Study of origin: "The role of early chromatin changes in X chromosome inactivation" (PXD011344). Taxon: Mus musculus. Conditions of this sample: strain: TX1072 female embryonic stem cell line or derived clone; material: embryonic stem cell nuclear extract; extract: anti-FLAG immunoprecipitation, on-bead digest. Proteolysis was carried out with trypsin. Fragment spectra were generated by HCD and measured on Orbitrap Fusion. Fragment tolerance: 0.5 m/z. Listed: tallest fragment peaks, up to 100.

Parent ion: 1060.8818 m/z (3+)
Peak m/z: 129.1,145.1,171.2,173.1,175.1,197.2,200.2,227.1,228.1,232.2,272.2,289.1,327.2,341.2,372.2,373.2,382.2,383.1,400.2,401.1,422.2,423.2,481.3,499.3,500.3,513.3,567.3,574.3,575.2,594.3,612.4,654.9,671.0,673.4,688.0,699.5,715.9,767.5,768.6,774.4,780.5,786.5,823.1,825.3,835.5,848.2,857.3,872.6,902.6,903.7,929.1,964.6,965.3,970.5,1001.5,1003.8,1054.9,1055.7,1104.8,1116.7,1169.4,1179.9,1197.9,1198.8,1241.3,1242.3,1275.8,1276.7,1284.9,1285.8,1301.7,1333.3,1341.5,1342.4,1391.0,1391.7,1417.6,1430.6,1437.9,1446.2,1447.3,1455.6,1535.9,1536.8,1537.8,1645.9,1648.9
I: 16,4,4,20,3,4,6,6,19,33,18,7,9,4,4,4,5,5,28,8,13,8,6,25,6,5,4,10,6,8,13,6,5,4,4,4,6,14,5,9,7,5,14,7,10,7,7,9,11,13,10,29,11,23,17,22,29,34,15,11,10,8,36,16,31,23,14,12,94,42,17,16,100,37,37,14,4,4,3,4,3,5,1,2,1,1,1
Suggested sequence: TAVQVLSSGEVHDIVSQKGQDVQTVNIDGR via the M+1 peak (fair); TAVQVLSSGEVHDIVSQKGQ[+0.9840]DVQTVNIDGR (speculative)
The 1 Da shift has two readings: isotope or deamidation.
Fragment annotation (best match): 1341.5 (y25++) | 1284.9 (y24++) | 1391.0 (y26++) | 1197.9 (y22++) | 232.2 (y2) | 1241.3 (y23++) | 400.2 (b4) | 499.3 (b5) | 970.5 (y27+++) | 173.1 (b2) | 272.2 (b3) | 1001.5 (y9) | 1301.7 (y12) | 1104.8 (y20++) | 823.1 (y15++) | 1275.8 (y24-H2O++) | 612.4 (b6) | 902.6 (y8) | 1116.7 (y10) | 1169.4 (y21++) | 574.3 (y5) | 929.1 (y17++) | 872.6 (y16++) | 774.4 (y7) | 401.1 (b4 isotope) | 481.3 (b5-H2O) | 500.3 (b5 isotope) | 786.5 (b8) | 382.2 (b4-H2O) | 673.4 (y6) | 145.1 (a2) | 699.5 (b7) | 372.2 (a4) | 175.1 (y1) | 1535.9 (b15)